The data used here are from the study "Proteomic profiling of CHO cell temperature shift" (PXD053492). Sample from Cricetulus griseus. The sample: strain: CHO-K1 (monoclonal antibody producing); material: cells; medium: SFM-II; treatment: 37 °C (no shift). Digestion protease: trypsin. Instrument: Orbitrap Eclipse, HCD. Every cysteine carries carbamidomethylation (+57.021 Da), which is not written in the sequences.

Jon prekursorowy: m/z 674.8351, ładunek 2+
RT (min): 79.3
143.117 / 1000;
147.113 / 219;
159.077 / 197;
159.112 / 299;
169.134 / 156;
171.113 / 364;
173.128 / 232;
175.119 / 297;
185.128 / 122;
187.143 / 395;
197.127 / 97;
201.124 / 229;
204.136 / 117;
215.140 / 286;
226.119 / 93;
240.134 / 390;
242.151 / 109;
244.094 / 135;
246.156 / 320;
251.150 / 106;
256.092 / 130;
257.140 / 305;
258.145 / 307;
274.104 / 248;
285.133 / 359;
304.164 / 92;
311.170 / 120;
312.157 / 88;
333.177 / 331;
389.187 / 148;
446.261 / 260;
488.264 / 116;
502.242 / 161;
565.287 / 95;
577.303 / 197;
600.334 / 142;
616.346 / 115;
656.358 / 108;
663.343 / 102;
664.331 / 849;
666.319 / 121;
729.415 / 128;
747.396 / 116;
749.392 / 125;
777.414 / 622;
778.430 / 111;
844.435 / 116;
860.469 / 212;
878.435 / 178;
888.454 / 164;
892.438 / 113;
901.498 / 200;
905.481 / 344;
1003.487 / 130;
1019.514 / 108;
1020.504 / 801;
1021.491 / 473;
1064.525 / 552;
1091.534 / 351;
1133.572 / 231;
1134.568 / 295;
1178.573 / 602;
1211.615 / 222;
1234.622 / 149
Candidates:
1) GLSADQLSMLGEK, probability 0.90
Modified residues: none | Elemental formula: C56H97N15O21S | Theoretical neutral mass: 1347.6704 Da | Precursor mass error: -10.9 ppm | Explained intensity: 54% | Protein match: Signal transducer and activator of transcription (Stat1, G3I9F9) | Location: 513-525 | Taxon: Cricetulus griseus | Precursor neutral mass: 1347.656 Da
Identified fragments:
mz,ion
143.117,a2
147.113,y1
159.077,int SA
171.113,b2
173.128,int LS-CO
201.124,int LS
240.134,b3-H2O
242.151,int QL
244.094,int DQ
256.092,int SAD-H2O
258.145,b3
274.104,int SAD
311.170,b4-H2O
333.177,y3
389.187,int SMLG
446.261,y4
502.242,y9-NH3²⁺
577.303,y5
664.331,y6
777.414,y7
888.454,y8-NH3
905.481,y8
1020.504,y9
1091.534,y10
1178.573,y11